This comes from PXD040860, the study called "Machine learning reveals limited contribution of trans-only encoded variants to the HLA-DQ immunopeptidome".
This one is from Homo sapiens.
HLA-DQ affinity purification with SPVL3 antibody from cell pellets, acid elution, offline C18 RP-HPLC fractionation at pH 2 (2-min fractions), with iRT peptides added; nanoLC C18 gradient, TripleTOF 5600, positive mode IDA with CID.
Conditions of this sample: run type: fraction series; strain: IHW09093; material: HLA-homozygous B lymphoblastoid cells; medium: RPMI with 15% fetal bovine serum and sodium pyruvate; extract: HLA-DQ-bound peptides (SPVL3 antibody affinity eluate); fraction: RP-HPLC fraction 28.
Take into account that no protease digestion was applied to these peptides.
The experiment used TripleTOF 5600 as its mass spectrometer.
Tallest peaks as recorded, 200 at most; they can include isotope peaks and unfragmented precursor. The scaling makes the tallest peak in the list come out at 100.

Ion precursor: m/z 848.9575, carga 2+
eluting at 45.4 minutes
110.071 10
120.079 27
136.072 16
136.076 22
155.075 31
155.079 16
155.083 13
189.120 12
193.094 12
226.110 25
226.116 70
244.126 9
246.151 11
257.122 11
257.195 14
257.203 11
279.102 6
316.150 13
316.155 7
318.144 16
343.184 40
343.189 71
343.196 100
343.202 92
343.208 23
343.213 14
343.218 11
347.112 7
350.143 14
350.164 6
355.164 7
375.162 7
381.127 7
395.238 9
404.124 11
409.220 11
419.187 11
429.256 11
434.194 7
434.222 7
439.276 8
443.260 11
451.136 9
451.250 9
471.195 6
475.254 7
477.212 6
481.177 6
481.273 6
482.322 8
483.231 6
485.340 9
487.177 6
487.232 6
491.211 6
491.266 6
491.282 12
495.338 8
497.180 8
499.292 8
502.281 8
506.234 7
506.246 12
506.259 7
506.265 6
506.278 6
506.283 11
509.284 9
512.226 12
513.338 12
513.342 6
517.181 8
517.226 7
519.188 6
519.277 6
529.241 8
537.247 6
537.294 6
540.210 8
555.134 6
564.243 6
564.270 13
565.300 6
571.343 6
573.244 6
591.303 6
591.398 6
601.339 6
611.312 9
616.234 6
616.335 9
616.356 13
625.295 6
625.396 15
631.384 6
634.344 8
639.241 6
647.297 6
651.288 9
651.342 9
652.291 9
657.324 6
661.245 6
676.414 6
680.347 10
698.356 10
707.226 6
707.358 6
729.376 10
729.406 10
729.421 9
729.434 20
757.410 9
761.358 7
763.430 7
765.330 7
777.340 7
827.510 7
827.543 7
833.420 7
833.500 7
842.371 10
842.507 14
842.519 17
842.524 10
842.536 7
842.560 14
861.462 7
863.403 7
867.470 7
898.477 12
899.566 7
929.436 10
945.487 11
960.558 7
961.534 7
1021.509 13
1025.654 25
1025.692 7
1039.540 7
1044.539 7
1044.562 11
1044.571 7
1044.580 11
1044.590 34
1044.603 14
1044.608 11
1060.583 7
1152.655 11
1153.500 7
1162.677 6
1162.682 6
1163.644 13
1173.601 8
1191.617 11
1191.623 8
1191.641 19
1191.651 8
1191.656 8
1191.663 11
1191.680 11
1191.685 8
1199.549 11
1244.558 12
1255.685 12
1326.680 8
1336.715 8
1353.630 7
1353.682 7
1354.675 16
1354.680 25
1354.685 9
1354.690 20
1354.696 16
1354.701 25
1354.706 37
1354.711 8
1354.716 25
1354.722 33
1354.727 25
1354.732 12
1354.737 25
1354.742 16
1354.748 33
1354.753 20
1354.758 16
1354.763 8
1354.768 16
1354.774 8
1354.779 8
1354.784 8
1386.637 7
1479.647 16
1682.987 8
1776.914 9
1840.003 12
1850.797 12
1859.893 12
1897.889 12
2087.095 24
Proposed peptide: KATLVCLISDFYPGAV - very high
Molecular formula: C79H125N17O22S | Mass error: +5.8 ppm | Share of listed intensity explained: 14% | Bonds covered: 9 of 15 | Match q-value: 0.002 | Observed mass: 1695.900 Da | Order taken from the database: K1-V5, S9-D10, A15-V16
Fragment matches: 120.079 = imm(F) | 136.076 = imm(Y) | 189.120 = y2 | 246.151 = y3 | 343.196 = y4 | 485.340 = a5 | 495.338 = b5-H2O | 506.259 = y5 | 513.338 = b5 | 616.356 = b6 | 729.434 = b7 | 842.519 = b8 | 1044.580 = b10 | 1163.644 = a11 | 1191.641 = b11 | 1336.715 = b12-H2O | 1354.706 = b12